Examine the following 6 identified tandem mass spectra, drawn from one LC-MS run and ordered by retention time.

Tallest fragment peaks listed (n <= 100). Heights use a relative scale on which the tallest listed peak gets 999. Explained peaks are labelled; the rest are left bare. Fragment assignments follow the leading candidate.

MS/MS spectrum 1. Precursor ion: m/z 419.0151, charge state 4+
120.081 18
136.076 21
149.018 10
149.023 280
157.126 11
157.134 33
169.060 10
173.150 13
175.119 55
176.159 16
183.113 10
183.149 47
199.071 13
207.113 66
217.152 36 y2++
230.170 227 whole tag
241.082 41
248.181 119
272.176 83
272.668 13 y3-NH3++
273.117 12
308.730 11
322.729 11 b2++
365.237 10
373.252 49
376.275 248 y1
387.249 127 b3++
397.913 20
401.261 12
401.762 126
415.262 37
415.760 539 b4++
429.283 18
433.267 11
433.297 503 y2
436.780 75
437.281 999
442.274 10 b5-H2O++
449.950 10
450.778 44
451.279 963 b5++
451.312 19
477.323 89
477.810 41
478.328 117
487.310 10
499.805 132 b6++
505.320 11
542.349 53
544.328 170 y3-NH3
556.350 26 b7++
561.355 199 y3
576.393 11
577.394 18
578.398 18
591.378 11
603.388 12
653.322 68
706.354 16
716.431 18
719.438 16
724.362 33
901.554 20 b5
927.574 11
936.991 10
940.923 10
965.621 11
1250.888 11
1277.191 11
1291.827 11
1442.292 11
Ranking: {"[TMT6plex]-K[TMT6plex]GEGAPIQGK[TMT6plex] as its M+1 isotope": 0.99}
Matched intensity: 52%
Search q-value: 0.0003
Organism: Homo sapiens

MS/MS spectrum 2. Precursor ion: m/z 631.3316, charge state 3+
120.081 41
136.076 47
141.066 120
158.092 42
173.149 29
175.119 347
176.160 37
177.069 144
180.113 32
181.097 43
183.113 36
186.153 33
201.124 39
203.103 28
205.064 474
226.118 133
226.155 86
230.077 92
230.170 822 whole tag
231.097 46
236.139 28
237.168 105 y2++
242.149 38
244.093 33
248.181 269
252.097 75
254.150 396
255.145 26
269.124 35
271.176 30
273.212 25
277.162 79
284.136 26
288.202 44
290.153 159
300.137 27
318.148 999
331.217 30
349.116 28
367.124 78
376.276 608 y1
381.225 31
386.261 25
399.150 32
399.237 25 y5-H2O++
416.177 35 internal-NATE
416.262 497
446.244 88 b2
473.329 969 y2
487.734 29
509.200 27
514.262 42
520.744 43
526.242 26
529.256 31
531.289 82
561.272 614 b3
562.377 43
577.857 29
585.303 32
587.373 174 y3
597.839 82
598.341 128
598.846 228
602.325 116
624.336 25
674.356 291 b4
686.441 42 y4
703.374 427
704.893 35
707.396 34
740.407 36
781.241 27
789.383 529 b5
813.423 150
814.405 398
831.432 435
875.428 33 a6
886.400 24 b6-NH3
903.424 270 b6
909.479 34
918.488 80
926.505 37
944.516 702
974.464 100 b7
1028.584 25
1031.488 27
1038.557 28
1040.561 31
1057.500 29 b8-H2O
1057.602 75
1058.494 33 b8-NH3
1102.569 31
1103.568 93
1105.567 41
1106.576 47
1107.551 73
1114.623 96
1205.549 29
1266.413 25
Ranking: {"[TMT6plex]-SEDLDNATEVNPK[TMT6plex] as its M+2 isotope": 0.90}
Matched intensity: 35%
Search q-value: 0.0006
Organism: Homo sapiens

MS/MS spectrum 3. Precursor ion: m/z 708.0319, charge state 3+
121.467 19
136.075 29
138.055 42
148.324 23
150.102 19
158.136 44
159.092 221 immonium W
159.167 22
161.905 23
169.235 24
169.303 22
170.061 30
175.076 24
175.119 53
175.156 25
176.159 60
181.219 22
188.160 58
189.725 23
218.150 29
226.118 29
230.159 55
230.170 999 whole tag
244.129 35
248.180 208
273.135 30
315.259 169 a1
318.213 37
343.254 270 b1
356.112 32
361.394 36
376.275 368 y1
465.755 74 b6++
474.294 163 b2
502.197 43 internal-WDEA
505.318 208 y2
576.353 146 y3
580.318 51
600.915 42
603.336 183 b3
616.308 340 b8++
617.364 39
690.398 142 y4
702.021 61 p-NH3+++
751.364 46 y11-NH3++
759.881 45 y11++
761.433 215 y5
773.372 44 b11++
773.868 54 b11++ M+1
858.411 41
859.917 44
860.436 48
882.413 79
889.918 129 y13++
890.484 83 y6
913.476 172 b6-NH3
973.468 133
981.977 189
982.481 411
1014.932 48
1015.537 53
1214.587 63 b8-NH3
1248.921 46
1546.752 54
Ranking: {"[TMT6plex]-LMENGRWDEANAEK[TMT6plex] as its M+1 isotope": 0.99}
Matched intensity: 65%
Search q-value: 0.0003
Organism: Homo sapiens

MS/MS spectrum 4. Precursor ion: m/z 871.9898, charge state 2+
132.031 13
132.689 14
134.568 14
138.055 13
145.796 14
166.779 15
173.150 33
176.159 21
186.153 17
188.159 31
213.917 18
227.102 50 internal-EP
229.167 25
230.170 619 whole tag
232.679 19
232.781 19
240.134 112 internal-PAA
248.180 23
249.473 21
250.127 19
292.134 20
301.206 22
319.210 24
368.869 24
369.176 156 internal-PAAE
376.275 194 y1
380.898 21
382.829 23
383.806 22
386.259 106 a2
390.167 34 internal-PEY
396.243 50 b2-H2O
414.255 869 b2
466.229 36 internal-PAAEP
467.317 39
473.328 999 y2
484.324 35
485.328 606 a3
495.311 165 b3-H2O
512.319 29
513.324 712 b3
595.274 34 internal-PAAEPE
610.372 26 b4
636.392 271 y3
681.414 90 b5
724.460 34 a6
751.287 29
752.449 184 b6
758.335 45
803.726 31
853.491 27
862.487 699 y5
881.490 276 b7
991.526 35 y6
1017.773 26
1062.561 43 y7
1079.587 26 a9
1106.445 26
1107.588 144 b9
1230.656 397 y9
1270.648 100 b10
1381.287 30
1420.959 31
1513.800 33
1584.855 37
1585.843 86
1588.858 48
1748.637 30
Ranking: {"[TMT6plex]-PSVPAAEPEYPK[TMT6plex]": 0.99}
Matched intensity: 87%
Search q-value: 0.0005
Organism: Homo sapiens

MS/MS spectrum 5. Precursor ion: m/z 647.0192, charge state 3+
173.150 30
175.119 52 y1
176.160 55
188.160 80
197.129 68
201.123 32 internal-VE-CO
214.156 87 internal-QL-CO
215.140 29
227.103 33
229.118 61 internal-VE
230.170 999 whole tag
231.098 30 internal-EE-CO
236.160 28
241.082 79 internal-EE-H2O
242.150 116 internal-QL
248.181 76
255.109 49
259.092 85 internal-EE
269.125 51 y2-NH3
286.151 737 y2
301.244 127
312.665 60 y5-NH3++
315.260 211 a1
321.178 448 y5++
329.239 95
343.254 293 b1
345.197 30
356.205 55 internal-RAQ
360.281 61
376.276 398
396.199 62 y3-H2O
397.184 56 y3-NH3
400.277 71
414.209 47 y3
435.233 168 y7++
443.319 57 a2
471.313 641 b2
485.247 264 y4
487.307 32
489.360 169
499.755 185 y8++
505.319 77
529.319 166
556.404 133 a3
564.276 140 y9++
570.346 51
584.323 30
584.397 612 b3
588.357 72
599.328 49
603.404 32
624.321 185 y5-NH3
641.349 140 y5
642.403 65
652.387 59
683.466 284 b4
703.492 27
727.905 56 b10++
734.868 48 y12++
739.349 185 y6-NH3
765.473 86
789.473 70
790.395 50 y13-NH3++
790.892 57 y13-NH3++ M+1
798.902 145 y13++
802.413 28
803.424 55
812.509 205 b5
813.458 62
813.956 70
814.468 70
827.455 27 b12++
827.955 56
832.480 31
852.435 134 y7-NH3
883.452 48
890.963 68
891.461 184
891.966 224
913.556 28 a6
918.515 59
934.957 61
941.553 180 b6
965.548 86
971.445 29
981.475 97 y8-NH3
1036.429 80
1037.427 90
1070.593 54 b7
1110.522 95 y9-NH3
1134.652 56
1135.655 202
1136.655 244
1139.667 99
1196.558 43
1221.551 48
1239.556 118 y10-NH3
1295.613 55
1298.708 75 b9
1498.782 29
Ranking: {"[TMT6plex]-IQLVEEELDRAQE[Dehydrated]R": 0.90}
Matched intensity: 65%
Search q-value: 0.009

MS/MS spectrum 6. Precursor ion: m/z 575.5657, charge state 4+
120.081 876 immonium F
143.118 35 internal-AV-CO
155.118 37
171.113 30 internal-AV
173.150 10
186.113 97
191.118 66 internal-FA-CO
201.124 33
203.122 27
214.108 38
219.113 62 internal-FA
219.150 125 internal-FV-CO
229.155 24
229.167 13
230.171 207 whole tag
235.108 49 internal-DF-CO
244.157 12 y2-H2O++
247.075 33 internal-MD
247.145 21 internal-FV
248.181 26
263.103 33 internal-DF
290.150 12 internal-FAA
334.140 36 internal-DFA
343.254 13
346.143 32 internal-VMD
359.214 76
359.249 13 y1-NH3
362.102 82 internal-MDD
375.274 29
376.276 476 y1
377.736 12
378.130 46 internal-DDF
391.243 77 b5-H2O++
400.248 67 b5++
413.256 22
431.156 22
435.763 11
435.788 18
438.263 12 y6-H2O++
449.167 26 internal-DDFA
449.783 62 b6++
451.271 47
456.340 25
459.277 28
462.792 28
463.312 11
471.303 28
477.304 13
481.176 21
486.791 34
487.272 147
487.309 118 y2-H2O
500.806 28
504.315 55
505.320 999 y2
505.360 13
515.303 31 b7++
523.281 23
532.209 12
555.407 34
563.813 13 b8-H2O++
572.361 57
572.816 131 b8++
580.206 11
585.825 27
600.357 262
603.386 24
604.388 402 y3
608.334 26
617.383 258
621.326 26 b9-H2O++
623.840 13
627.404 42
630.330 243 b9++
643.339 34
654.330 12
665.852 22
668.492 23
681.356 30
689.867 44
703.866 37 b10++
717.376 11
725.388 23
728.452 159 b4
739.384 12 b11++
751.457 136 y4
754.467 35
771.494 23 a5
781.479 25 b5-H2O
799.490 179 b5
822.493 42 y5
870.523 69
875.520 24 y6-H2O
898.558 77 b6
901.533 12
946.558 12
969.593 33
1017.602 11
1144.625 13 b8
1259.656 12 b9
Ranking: {"EQLK[TMT6plex]AVMDDFAAFVEK[TMT6plex]": 0.99}
Matched intensity: 71%
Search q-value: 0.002
Organism: Homo sapiens

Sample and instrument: This sample is of Homo sapiens origin. Experimental condition: material: lung tissue; clinical group: never-smoker lung adenocarcinoma without EGFR or ALK alteration; extract: tryptic peptides, high-pH reversed-phase fraction, global proteome; fraction: 9. Protease for the digest: trypsin. Data were collected with HCD fragmentation on Q Exactive.